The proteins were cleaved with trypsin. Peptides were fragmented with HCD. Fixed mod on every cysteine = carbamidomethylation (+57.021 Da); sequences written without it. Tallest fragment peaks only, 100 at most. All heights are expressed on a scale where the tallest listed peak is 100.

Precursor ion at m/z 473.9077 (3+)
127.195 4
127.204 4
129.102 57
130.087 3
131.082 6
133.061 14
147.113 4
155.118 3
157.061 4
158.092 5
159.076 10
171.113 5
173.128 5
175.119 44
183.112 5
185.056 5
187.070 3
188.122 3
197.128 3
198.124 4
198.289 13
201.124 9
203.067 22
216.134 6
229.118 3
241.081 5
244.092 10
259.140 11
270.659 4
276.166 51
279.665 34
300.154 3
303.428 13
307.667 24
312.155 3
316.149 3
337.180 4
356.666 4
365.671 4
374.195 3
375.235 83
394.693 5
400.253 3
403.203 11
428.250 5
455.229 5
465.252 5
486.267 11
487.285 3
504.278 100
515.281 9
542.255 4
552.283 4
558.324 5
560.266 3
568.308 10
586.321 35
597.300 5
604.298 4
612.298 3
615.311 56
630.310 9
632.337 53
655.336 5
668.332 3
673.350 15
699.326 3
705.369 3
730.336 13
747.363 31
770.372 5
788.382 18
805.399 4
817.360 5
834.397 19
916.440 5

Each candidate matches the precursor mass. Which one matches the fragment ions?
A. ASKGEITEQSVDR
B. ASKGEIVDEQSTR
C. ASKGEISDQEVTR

It is C, ASKGEISDQEVTR. b and y ions matched to peaks: 5 for A, 5 for B and 15 for C.

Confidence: very strong
Peak assignments: 131.082 [a2] | 158.092 [y1-NH3] | 159.076 [b2] | 173.128 [int. IS-CO] | 175.119 [y1] | 183.112 [int. IS-H2O] | 185.056 [int. SD-H2O] | 187.070 [int. GE] | 188.122 [y3 2+] | 198.124 [int. SK-H2O] | 201.124 [int. IS] | 203.067 [int. SD] | 216.134 [int. SK] | 229.118 [int. EV] | 244.092 [int. DQ] | 259.140 [y2-NH3] | 276.166 [y2] | 300.154 [int. GEI] | 307.667 [y5-H2O 2+] | 316.149 [int. ISD] | 337.180 [b7 2+] | 365.671 [y6-NH3 2+] | 375.235 [y3] | 394.693 [b8 2+] | 428.250 [int. KGEI] | 455.229 [b5-H2O] | 486.267 [y4-H2O] | 504.278 [y4] | 558.324 [a6] | 568.308 [b6-H2O] | 586.321 [b6] | 615.311 [y5-NH3] | 632.337 [y5] | 655.336 [b7-H2O] | 673.350 [b7] | 730.336 [y6-NH3] | 747.363 [y6] | 770.372 [b8-H2O] | 788.382 [b8] | 817.360 [y7-NH3] | 834.397 [y7] | 916.440 [b9]